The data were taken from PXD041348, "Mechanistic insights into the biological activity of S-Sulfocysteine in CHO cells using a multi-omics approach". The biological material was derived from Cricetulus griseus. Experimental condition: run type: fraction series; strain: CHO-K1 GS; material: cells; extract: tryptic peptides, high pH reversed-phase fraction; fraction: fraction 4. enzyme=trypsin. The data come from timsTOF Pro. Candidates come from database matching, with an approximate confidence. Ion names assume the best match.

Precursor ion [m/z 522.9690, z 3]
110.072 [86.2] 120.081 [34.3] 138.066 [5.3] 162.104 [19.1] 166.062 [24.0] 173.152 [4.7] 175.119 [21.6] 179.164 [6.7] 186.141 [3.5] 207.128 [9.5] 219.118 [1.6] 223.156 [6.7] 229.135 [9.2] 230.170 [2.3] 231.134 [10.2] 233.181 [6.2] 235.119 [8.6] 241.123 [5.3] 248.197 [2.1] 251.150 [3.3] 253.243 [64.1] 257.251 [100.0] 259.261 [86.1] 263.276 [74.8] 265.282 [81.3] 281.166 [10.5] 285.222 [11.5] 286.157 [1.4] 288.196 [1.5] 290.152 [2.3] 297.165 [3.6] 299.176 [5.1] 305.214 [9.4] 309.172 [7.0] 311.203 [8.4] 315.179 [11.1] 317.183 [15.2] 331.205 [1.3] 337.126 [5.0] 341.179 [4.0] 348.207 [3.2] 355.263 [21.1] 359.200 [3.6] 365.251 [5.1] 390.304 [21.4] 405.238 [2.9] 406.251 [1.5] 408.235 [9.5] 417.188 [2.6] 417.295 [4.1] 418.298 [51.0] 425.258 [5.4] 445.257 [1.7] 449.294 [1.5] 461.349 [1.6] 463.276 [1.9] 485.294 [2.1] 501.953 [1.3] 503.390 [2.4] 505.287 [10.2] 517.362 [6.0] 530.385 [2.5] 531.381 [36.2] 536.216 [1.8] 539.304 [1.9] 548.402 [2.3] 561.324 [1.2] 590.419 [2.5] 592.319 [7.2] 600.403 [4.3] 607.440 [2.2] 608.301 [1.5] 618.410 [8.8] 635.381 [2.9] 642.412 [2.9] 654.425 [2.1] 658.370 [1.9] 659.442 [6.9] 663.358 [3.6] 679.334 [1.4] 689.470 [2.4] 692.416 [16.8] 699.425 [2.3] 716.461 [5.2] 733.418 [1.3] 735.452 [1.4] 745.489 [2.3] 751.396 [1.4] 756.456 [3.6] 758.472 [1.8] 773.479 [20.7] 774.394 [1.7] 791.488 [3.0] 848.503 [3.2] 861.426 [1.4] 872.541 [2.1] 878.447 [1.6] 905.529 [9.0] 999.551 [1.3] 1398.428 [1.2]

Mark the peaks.
  120.08 imm. F
  175.12 y1+
  305.21 cleaved tag
  390.30 a1+
  418.30 b1+
  445.26 y4+
  503.39 a2+
  531.38 b2+
  590.42 a3+
  592.32 y5+
  600.40 b3-H2O+
  618.41 b3+
  663.36 y6+
  758.47 b5-H2O+
  774.39 y7-NH3+
  861.43 y8-NH3+
  878.45 y8+

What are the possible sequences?
(+304.21)-LLSASQAFAAQR
Certainty: very high, 99%
Apparently also in the isolation window: (+304.21)-ILQGGVGIPHIR, 3+, precursor 521.99. Ions: y3+ 425.26, b3+ 659.44, y6+ 692.42, b4+ 716.46, b5+ 773.48, y7+ 791.49, y9+ 905.53